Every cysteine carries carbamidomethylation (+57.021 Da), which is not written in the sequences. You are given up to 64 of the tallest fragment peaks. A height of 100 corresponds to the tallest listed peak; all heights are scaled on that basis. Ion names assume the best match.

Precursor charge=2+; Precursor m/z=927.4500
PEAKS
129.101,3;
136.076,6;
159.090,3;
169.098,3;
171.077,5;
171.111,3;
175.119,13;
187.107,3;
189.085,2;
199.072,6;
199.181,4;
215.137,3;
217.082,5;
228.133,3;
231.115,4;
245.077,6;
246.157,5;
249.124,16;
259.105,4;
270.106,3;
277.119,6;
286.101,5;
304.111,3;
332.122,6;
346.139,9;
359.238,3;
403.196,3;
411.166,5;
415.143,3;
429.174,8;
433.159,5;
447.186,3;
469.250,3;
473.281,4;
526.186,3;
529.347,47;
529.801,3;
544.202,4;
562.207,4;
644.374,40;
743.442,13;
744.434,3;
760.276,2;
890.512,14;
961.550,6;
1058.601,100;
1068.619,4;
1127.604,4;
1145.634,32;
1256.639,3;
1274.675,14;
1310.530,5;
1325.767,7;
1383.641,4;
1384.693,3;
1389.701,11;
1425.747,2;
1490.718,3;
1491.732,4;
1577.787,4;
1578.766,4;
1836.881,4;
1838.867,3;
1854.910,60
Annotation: y1 175.119; y2 246.157; y3 359.238; y5 529.347; y6 644.374; y7 743.442; y8 890.512; y9 961.550; y10 1058.601; y10^2 529.801; y11 1145.634; y12 1274.675; y13 1389.701; y15 1577.787; b2 277.119; b2-H2O 259.105; b3-H2O 346.139; b4-H2O 447.186; a2 249.124; int(PA) 169.098; int(TD-H2O) 199.072; int(TD) 217.082; int(DE) 245.077; int(SPAF) 403.196; int(STDE) 433.159
Top candidate: EFSTDESPAFVN[Deamidated]GLLAR
Probability correct: 0.99
Alternatives: nothing close
Error: +0.6 ppm
Explained intensity: 64%
Protein: Transcription antitermination protein NusB (nusB, A0ABY3ZAQ4)
Residues: 115-131
Species: Streptomyces rimosus
Neutral mass: 1852.885 Da

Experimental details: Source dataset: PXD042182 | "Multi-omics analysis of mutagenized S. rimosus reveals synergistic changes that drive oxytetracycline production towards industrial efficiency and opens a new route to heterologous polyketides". Biological source: Streptomyces rimosus subsp. rimosus. Sample conditions: material: cells. Cleaved with trypsin. The peptides were measured on Q Exactive HF. Fragment peaks have been charge-reduced to 1+ wherever their charge could be determined.